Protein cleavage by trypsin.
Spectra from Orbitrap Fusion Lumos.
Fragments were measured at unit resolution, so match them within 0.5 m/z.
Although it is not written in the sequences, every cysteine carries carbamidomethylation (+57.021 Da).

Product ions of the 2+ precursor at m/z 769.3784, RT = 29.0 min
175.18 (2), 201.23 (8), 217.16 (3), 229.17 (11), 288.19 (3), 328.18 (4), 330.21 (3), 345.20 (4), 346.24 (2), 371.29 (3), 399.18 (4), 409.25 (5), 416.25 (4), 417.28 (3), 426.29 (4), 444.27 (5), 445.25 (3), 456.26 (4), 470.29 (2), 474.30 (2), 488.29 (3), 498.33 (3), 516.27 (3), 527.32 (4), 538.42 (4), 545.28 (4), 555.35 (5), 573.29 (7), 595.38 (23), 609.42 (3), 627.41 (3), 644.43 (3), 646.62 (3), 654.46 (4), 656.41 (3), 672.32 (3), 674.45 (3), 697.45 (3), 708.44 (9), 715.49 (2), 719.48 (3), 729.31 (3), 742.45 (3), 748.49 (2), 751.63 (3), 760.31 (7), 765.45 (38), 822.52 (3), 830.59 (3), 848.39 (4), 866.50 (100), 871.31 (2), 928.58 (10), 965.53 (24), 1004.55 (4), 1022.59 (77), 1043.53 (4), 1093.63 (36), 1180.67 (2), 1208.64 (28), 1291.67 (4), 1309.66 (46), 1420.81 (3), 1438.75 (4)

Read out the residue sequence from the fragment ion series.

With a charge of 2+, the precursor at m/z 769.3784 amounts to 1536.742 Da as a neutral molecule.

y series read C-terminus first; origin at water plus a proton (19.018):
y1 175.18: +156.16 = R
y3 409.25: +234.07 = possibly A + Y, or F + S, or H + P, or M(+15.99) + S (order not shown)
y(n) 595.38: +186.13 = possibly W, or A + D, or E + G, or S + V (order not shown)
y(n) 708.44: +113.06 = L/I
y(n) 765.45: +57.01 = G
y(n) 866.50: +101.05 = T
y(n) 965.53: +99.03 = V
y(n) 1022.59: +57.06 = G
y(n) 1093.63: +71.04 = A
y(n) 1208.64: +115.01 = D
y(n) 1309.66: +101.02 = T
y(n) 1438.75: +129.09 = E
Beyond the last y ion, up to the whole peptide (MH+): 99.00 = V

b fragments, read from the N-terminus, starting with one proton (1.007):
b2 229.17: +228.16 = possibly D + L/I, or E + V, or M + P, or N + N (order not shown)
b3 330.21: +101.04 = T
b4 445.25: +115.04 = D
b5 516.27: +71.02 = A
b6 573.29: +57.02 = G
b7 672.32: +99.03 = V

Partial sequence: VETDAGVTGL[186.13][234.07]R. Each L may be isoleucine.

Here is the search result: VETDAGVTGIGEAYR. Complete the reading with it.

186.13: GE, 186.064 by calculation
234.07: AY, 234.100 by calculation
Total: 1536.742 Da calculated, 1536.742 Da from the precursor.

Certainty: almost certain, 99%
Peak assignments:
175.18 → y1
201.23 → a2
229.17 → b2
330.21 → b3
409.25 → y3
445.25 → b4
488.29 → a5
498.33 → b5-H2O
516.27 → b5
545.28 → a6
555.35 → b6-H2O
573.29 → b6
595.38 → y5
644.43 → a7
654.46 → b7-H2O
672.32 → b7
708.44 → y6
748.49 → y7-NH3
765.45 → y7
848.39 → y8-H2O
866.50 → y8
965.53 → y9
1004.55 → y10-H2O
1022.59 → y10
1093.63 → y11
1208.64 → y12
1291.67 → y13-H2O
1309.66 → y13
1420.81 → y14-H2O
1438.75 → y14